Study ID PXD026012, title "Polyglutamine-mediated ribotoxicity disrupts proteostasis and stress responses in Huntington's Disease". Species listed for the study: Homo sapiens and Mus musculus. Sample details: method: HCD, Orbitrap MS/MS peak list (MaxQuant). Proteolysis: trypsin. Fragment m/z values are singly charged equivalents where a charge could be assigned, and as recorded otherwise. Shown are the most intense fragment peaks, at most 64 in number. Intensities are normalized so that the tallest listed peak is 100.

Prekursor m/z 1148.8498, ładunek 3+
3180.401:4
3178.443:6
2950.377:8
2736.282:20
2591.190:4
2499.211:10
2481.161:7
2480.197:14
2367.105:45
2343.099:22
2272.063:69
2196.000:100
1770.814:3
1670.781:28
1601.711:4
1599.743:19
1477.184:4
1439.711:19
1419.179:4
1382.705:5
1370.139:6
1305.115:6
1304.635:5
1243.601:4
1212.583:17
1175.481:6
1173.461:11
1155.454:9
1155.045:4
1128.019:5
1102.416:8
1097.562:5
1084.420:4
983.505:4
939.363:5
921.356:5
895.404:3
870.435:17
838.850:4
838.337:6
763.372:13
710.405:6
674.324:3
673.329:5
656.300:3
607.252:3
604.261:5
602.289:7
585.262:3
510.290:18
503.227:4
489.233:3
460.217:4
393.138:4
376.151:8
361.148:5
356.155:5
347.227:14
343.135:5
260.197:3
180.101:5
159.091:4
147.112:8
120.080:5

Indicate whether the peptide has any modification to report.
Yes, as follows: oxidation on M5, carbamidomethylation on C7, carbamidomethylation on C18 and carbamidomethylation on C25.

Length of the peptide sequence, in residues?
31 residues long.

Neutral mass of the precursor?
3443.528 Da, obtained as 3 × (m/z − 1.00728).

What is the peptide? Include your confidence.
SSWVM(+15.99)TC(+57.02)AYAPSGNFVAC(+57.02)GGLDNIC(+57.02)SIYSLK (confidence 99%)

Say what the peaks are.
imm F = 120.080, y1 = 147.112, imm W = 159.091, y2 = 260.197, b3-H2O = 343.135, y3 = 347.227, int PSGN = 356.155, b3 = 361.148, b4 = 460.217, y4 = 510.290, int PSGNFV = 602.289, b5 = 607.252, y6 = 710.405, y7 = 870.435, b8-H2O = 921.356, b8 = 939.363, b9-H2O = 1084.420, y9 = 1097.562, y21-NH3++ = 1128.019, b10-H2O = 1155.454, b10 = 1173.461, y10 = 1212.583, y13 = 1439.711, y14 = 1599.743, y15 = 1670.781, y21 = 2272.063, y22 = 2343.099